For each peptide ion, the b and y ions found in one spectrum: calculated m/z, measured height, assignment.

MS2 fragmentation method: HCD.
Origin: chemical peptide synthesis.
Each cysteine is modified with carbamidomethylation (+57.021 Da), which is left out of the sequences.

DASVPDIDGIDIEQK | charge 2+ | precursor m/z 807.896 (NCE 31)
147.113 -- 2 y(1)
187.071 -- 22 b(2)
274.103 -- 45 b(3)
275.171 -- 6 y(2)
373.172 -- 2 b(4)
404.214 -- 5 y(3)
470.225 -- 1 b(5)
517.298 -- 13 y(4)
621.814 -- 32 y(11)²⁺
632.325 -- 18 y(5)
671.348 -- 3 y(12)²⁺
745.409 -- 3 y(6)
802.430 -- 23 y(7)
917.457 -- 18 y(8)
1030.542 -- 16 y(9)
1145.568 -- 12 y(10)
1242.621 -- 100 y(11)
1428.722 -- 1 y(13)

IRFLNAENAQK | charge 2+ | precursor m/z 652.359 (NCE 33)
147.113 -- 50 y(1)
270.192 -- 17 b(2)
275.171 -- 19 y(2)
346.208 -- 13 y(3)
358.216 -- 7 b(6)²⁺
417.261 -- 7 b(3)
422.737 -- 10 b(7)²⁺
460.251 -- 19 y(4)
479.759 -- 18 b(8)²⁺
515.277 -- 26 b(9)²⁺
530.345 -- 17 b(4)
644.388 -- 41 b(5)
660.331 -- 8 y(6)
715.425 -- 40 b(6)
774.374 -- 8 y(7)
844.468 -- 100 b(7)
958.510 -- 88 b(8)
1029.548 -- 86 b(9)
1034.526 -- 12 y(9)
1157.606 -- 52 b(10)

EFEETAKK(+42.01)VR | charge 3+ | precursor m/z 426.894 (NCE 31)
175.119 -- 31 y(1)
274.187 -- 42 y(2)
277.118 -- 10 b(2)
286.698 -- 35 y(4)²⁺
322.216 -- 38 y(5)²⁺
372.740 -- 90 y(6)²⁺
437.261 -- 45 y(7)²⁺
444.293 -- 100 y(3)
501.783 -- 75 y(8)²⁺
572.388 -- 76 y(4)
575.317 -- 15 y(9)²⁺
643.425 -- 50 y(5)
744.473 -- 45 y(6)
873.515 -- 10 y(7)

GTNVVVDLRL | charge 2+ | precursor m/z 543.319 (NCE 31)
159.076 -- 6 b(2)
273.119 -- 27 b(3)
288.203 -- 5 y(2)
372.188 -- 24 b(4)
401.287 -- 42 y(3)
471.256 -- 7 b(5)
516.314 -- 19 y(4)
615.382 -- 60 y(5)
714.451 -- 100 y(6)
813.519 -- 14 y(7)
927.562 -- 7 y(8)

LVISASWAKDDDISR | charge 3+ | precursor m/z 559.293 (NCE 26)
175.119 -- 1 y(1)
213.160 -- 18 b(2)
375.235 -- 3 y(3)
553.267 -- 2 y(9)²⁺
596.783 -- 6 y(10)²⁺
632.302 -- 8 y(11)²⁺
675.818 -- 31 y(12)²⁺
720.316 -- 3 y(6)
732.360 -- 100 y(13)²⁺
781.894 -- 9 y(14)²⁺
848.411 -- 3 y(7)
919.448 -- 4 y(8)

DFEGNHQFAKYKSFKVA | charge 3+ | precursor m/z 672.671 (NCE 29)
189.123 -- 65 y(2)
263.103 -- 100 b(2)
317.218 -- 19 y(3)
340.211 -- 3 y(6)²⁺
392.145 -- 22 b(3)
414.667 -- 1 b(7)²⁺
421.742 -- 10 y(7)²⁺
449.167 -- 4 b(4)
464.287 -- 6 y(4)
485.790 -- 9 y(8)²⁺
521.308 -- 4 y(9)²⁺
551.319 -- 19 y(5)
594.842 -- 7 y(10)²⁺
658.872 -- 12 y(11)²⁺
669.299 -- 13 b(11)²⁺
679.414 -- 25 y(6)
700.269 -- 12 b(6)
727.401 -- 22 y(12)²⁺
733.347 -- 13 b(12)²⁺
776.863 -- 6 b(13)²⁺
784.423 -- 14 y(13)²⁺
812.933 -- 78 y(14)²⁺
828.327 -- 14 b(7)
842.477 -- 20 y(7)
850.397 -- 17 b(14)²⁺
877.455 -- 78 y(15)²⁺
914.444 -- 49 b(15)²⁺
970.572 -- 7 y(8)
975.396 -- 12 b(8)
1041.609 -- 6 y(9)
1046.433 -- 23 b(9)
1174.528 -- 6 b(10)
1188.678 -- 6 y(10)

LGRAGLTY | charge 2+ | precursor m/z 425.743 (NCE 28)
171.113 -- 1 b(2)
182.081 -- 100 y(1)
283.129 -- 43 y(2)
284.682 -- 2 b(6)²⁺
327.214 -- 4 b(3)
335.206 -- 12 b(7)²⁺
398.251 -- 2 b(4)
455.272 -- 13 b(5)
568.357 -- 88 b(6)
669.404 -- 94 b(7)
680.373 -- 3 y(6)
737.394 -- 16 y(7)

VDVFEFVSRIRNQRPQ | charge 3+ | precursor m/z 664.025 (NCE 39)
147.076 -- 44 y(1)
215.103 -- 100 b(2)
244.129 -- 64 y(2)
314.171 -- 33 b(3)
400.230 -- 8 y(3)
456.262 -- 9 y(7)²⁺
528.289 -- 7 y(4)
577.829 -- 6 y(9)²⁺
627.363 -- 11 y(10)²⁺
642.332 -- 15 y(5)
674.872 -- 4 b(11)²⁺
700.897 -- 30 y(11)²⁺
765.418 -- 27 y(12)²⁺
838.953 -- 53 y(13)²⁺
873.974 -- 8 b(14)²⁺
888.487 -- 19 y(14)²⁺
946.000 -- 21 y(15)²⁺